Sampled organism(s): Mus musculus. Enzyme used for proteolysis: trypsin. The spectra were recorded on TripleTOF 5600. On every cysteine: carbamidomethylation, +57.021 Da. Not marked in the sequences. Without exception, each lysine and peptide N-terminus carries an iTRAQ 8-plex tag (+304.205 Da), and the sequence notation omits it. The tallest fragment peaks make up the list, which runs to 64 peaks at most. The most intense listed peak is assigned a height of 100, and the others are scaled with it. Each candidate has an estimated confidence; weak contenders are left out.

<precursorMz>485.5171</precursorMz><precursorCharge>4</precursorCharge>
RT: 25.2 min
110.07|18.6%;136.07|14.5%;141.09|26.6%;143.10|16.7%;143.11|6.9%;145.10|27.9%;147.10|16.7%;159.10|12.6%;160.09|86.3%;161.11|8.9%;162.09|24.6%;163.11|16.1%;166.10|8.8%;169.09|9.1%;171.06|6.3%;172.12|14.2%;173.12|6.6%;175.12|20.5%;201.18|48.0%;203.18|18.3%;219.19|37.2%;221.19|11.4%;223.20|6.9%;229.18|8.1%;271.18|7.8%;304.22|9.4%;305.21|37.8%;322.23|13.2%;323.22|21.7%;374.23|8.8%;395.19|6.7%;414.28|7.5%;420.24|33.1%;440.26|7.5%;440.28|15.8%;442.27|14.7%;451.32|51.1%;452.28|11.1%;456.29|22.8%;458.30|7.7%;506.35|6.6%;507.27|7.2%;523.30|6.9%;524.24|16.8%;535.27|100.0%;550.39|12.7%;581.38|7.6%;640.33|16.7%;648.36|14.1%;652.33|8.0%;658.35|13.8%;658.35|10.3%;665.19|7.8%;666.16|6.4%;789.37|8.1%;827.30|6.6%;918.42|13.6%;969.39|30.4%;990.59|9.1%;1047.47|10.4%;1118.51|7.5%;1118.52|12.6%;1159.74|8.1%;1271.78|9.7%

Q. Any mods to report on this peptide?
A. No, there is none to report.

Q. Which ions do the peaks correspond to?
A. 451.32 = y1 +K, 550.39 = y2 +V, 442.27 = b1 +H, 658.35 = b3 +SE, 789.37 = b4 +M, 395.19 = b4++, 918.42 = b5 +E, 1047.47 = b6 +E, 524.24 = b6++, 1118.51 = b7 +A, 640.33 = b3-H2O, 414.28 = a1

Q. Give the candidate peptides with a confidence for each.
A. HSEMEEAIGTVK
Match probability: 99%

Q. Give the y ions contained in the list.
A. y1 and y2.

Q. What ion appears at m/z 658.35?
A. The ion b3 gives the peak at m/z 658.35; it corresponds to the first 3 residues (HSE), charge 1+.

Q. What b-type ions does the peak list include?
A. b1, b3, b4, b5, b6 and b7.